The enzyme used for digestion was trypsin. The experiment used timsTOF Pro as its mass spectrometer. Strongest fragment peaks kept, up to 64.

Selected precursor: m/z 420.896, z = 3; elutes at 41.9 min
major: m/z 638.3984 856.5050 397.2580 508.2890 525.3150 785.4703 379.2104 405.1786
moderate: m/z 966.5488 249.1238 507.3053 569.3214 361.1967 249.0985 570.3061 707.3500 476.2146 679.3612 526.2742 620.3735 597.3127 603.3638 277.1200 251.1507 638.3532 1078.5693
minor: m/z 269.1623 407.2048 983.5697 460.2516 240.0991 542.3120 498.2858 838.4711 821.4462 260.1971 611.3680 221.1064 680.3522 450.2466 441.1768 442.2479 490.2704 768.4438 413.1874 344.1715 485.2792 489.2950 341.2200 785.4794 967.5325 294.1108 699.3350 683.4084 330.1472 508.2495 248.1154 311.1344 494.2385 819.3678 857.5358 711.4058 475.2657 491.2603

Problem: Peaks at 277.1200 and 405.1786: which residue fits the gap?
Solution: The residue matching the gap of 128.0586 is glutamine (Q), residue mass 128.0586.

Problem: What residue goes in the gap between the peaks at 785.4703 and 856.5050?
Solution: Peak-to-peak difference 71.0347; matches alanine (A), residue mass 71.0371.

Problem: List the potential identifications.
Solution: FEQAFLQHLK, probability 0.99

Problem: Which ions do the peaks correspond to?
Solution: 260.1971 = y(2)+, 397.2580 = y(3)+, 525.3150 = y(4)+, 638.3984 = y(5)+, 785.4703 = y(6)+, 856.5050 = y(7)+, 277.1200 = b(2)+, 405.1786 = b(3)+, 476.2146 = b(4)+, 507.3053 = y(4)-H2O+, 508.2890 = y(4)-NH3+, 768.4438 = y(6)-NH3+, 967.5325 = y(8)-NH3+, 249.1238 = a(2)+, 251.1507 = int HL, 379.2104 = int LQH, 526.2742 = int FLQH

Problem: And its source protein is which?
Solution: ATP synthase subunit alpha (XAT740_LOCUS598, A0A813PQJ5, Adineta ricciae), residues 514 to 523; the same sequence is also encoded elsewhere (other genes: 9).

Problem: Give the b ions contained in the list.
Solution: b2, b3 and b4.

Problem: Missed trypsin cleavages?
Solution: None.

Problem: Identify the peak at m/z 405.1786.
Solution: m/z 405.1786 is assigned as b(3)+, that is, the first 3 residues (FEQ), charge 1+.